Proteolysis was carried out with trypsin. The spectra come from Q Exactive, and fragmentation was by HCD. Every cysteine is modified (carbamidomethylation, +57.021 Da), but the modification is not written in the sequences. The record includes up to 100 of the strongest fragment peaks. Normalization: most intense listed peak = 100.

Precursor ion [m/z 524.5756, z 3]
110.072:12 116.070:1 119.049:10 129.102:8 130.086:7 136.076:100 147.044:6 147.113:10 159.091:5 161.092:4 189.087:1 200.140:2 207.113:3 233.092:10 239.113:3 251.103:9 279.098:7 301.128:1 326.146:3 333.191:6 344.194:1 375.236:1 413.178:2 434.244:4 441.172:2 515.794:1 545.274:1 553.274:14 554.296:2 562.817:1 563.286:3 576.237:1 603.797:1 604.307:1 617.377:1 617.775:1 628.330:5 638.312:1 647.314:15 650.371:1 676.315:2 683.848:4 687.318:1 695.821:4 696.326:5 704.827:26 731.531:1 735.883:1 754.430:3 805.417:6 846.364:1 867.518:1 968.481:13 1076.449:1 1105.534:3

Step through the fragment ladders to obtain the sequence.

Precursor m/z = 524.5756, charge = 3+, neutral mass = 1570.705 Da.

The y ions, taken from the C-terminus, build up from water plus a proton (19.018):
y1 147.113: +128.095 = K
y2 333.191: +186.078 = W
y3 434.244: +101.053 = T
y4 563.286: +129.042 = E
y 805.417: +242.131 = a gap that may be E + L/I, or K + N (this step gives no order)
y 968.481: +163.064 = Y
y 1105.534: +137.053 = H
The whole peptide (MH+) lies 466.18 above the last y ion, matching a gap (residues unknown)

Together the steps give [466.18]HY[242.131]ETWK, with each open stretch written as its mass.

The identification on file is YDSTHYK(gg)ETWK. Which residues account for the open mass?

466.18 = YDST (calculated 466.170)
242.131 = K(gg) (calculated 242.138)
Whole peptide: calculated 1570.705 Da, measured 1570.705.

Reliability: secure, 99%
Peaks accounted for:
y1: 147.113
y2: 333.191
y3: 434.244
y4: 563.286
y5: 805.417
y6: 968.481
y7: 1105.534
y7++: 553.274
y8++: 603.797
y9++: 647.314
y10++: 704.827
b2: 279.098
y1-H2O: 129.102
y1-NH3: 130.086
y4-H2O: 545.274
y9-H2O++: 638.312
y10-H2O++: 695.821
a2: 251.103
int(ST-CO): 161.092
int(ST): 189.087
int(TH): 239.113
int(HY): 301.128
int(STH): 326.146
int(DSTH): 441.172
H immonium: 110.072
Y immonium: 136.076
W immonium: 159.091
y10-H2O++ isotope: 696.326